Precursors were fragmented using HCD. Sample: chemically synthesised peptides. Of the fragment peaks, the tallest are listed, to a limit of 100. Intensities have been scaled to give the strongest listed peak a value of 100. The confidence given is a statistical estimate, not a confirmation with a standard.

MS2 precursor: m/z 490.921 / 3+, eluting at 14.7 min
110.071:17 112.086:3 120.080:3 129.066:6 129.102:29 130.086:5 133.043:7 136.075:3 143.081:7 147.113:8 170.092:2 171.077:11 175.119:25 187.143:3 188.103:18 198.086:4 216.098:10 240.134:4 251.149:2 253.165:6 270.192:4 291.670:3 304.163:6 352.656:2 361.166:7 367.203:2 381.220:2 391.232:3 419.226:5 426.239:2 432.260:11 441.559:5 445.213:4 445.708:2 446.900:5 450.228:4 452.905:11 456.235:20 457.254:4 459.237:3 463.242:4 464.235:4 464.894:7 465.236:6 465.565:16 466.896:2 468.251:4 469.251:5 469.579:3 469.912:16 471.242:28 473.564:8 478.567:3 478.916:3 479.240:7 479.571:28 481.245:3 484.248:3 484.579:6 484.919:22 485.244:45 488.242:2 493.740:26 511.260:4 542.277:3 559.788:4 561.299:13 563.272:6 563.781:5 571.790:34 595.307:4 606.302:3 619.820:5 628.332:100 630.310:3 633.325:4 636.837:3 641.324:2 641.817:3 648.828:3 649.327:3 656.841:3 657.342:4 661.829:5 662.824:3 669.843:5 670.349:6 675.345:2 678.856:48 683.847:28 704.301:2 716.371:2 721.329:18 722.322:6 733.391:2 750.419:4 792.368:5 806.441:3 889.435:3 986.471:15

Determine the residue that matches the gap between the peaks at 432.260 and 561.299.
Difference 129.039, in line with glutamate (E) (residue mass 129.043).

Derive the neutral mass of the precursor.
Result 1469.741 Da; calc: (m/z − 1.00728) × 3.

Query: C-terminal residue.
Arginine (R)

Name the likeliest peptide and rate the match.
NTLRPPAC[Carbamidomethyl]EKER (0.99)

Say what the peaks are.
y1 = 175.119 | y2 = 304.163 | y3 = 432.260 | y4 = 561.299 | y5 = 721.329 | y5^2 = 361.166 | y6 = 792.368 | y7^2 = 445.213 | y8 = 986.471 | y8^2 = 493.740 | y9^2 = 571.790 | y10^2 = 628.332 | y10^3 = 419.226 | y11^2 = 678.856 | y11^3 = 452.905 | b2 = 216.098 | b5^2 = 291.670 | b7 = 750.419 | y5-NH3 = 704.301 | y5-NH3^2 = 352.656 | y9-NH3^2 = 563.272 | y10-NH3^2 = 619.820 | y11-NH3^2 = 670.349 | b2-H2O = 198.086 | b7-NH3^2 = 367.203 | a2 = 188.103 | prec-H2O^3 = 484.919 | prec-NH3^3 = 485.244 | internal LR = 270.192 | imm R-NH3 = 112.086 | imm C(cam) = 133.043